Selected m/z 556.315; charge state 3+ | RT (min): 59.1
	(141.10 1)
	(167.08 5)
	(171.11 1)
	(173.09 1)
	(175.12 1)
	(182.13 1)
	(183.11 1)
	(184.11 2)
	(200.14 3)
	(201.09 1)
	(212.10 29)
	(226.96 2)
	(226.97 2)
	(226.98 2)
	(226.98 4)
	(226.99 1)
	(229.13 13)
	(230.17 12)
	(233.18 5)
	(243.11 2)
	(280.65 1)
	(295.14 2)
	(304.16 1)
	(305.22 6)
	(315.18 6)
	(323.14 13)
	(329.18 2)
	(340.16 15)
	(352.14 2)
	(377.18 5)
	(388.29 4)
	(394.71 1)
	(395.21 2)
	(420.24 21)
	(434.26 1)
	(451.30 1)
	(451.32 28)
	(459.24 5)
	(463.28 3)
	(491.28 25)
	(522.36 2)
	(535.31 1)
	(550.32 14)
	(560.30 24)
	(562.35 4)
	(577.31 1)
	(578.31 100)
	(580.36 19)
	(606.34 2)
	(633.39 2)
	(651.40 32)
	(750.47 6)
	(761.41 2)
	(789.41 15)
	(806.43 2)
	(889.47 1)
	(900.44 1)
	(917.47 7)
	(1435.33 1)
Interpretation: [+304.2071]-DASPNQVAEK[+304.2071]
How sure: firm
Close rivals: -
Modified residues: a TMTpro tag on the N-terminus and a TMTpro tag on K10; Calculated mass: 1665.9183 Da; Backbone bonds with an ion: 8 of 9; Protein's organism: Rattus norvegicus
Labelled peaks:
  171.11 internal VA
  173.09 internal AE-CO
  184.11 internal PN-CO
  201.09 internal AE
  212.10 internal PN
  243.11 internal NQ
  305.22 intact tag
  340.16 internal PNQ
  420.24 b1
  451.32 y1
  463.28 a2
  491.28 b2
  550.32 precursor-H2O+++
  560.30 b3-H2O
  562.35 y2-H2O
  578.31 b3
  580.36 y2
  633.39 y3-H2O
  651.40 y3
  750.47 y4
  761.41 a5
  789.41 b5
  889.47 a6
  900.44 b6-NH3
  917.47 b6

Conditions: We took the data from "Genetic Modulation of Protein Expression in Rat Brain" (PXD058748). Species of origin: Rattus norvegicus. Conditions of this sample: material: whole brain. Enzyme used for proteolysis: trypsin. Instrument: Orbitrap Fusion, HCD.